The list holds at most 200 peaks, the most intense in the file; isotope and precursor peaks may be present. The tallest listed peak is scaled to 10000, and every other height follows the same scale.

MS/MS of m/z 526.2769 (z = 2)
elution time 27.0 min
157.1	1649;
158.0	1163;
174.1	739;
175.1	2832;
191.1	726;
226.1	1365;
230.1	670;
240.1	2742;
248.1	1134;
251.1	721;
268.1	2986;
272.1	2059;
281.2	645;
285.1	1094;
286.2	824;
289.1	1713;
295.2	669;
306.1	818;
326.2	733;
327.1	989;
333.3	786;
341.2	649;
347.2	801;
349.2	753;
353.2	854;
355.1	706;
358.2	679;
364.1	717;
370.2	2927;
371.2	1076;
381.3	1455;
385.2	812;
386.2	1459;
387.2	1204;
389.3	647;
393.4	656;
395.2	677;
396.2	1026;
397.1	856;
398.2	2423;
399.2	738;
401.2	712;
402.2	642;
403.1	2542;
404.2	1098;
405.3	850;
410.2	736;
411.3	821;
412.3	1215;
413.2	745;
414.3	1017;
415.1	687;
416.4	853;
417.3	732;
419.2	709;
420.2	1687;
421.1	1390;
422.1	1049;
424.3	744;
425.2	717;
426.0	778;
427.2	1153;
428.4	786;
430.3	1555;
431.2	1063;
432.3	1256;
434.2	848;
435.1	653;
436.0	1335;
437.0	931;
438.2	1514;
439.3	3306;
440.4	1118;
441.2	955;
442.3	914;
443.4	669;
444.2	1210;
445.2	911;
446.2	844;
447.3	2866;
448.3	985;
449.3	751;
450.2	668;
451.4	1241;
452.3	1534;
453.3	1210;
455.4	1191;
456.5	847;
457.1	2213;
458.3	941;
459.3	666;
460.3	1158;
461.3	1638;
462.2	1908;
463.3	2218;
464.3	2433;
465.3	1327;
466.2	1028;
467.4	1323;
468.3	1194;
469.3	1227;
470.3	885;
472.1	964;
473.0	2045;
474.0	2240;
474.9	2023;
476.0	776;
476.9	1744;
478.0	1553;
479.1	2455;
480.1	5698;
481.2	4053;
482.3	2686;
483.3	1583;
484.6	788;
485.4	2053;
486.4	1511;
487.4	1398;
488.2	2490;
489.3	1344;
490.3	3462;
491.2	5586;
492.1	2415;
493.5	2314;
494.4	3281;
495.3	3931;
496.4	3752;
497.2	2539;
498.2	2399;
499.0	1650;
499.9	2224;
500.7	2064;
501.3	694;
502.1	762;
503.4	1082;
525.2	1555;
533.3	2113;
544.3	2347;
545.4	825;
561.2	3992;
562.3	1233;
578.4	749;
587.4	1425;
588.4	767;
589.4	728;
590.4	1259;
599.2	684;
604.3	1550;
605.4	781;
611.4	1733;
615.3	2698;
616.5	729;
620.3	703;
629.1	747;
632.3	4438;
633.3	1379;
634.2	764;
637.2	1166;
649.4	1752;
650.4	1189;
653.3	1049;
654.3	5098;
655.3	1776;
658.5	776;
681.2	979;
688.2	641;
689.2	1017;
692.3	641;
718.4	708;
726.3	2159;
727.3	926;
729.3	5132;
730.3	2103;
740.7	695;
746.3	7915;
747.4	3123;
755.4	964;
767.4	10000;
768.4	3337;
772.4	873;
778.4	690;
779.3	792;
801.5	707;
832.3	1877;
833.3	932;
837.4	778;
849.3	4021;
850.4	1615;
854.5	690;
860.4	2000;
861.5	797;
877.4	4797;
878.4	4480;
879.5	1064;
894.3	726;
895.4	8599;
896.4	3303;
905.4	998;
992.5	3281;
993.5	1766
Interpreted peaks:
y1-H2O 157.1
y1 175.1
b2-NH3 268.1
b2 285.1
y2-NH3 289.1
y2 306.1
a3 370.2
b3 398.2
b3 13C 399.2
y3 420.2
y4 491.2
y4 13C 492.1
b4-NH3 544.3
b4-NH3 13C 545.4
b4 561.2
b4 13C 562.3
b5-NH3 615.3
b5 632.3
b5 13C 633.3
y5 654.3
y5 13C 655.3
a6 718.4
b6 746.3
b6 13C 747.4
y6 767.4
y6 13C 768.4
b7-NH3 860.4
b7-NH3 13C 861.5
b7 877.4
y7 895.4
y7 13C 896.4
Candidate: RQIYANMR
Probability correct: 99%
Mods: none; Chemical formula: C44H74N16O12S; Explained intensity: 29%; Bond coverage: 7 of 7; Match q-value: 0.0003; Order taken from the database: none

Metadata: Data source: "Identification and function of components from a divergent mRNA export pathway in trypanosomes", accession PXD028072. Organism: Trypanosoma cruzi Dm28c. Sample details: strain: Dm28c; genotype: wild type. Protease used: trypsin. The instrument was LTQ Orbitrap XL ETD. The fragment scans are low resolution (about ±0.5 m/z).